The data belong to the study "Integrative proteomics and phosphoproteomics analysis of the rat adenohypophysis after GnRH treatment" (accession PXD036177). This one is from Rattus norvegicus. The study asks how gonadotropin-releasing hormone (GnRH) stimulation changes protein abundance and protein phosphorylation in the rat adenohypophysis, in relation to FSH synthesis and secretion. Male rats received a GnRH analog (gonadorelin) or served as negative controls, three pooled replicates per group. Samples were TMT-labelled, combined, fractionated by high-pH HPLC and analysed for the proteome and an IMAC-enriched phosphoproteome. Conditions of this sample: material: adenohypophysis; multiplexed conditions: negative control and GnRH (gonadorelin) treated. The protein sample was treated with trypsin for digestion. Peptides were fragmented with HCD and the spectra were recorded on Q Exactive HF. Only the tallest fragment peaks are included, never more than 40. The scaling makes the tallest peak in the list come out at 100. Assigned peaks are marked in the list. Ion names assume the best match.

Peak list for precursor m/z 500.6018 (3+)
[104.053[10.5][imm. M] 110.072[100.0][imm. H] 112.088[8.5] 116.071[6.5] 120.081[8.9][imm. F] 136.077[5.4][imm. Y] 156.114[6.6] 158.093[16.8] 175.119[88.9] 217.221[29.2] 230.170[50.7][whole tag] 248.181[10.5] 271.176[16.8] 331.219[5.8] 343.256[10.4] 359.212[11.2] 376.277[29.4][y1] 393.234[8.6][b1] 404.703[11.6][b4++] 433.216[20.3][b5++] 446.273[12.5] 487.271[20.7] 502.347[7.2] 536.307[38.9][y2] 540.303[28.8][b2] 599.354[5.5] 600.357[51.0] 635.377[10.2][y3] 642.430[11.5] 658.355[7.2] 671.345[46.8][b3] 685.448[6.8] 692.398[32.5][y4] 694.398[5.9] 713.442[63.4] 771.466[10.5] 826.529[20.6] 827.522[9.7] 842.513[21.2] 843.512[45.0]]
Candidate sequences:
* [TMT6plex]-YFMHGVC[Carbamidomethyl]K[TMT6plex] 99%
PTMs: a TMT 6/10/11-plex tag on the N-terminus, carbamidomethylation on C7 and a TMT 6/10/11-plex tag on K8; Calculated monoisotopic mass: 1498.7831 Da; Precursor mass error: +0.3 ppm; Share of listed intensity explained: 44%; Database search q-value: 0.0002; Observed mass: 1498.784 Da; Stretches of unproven order: none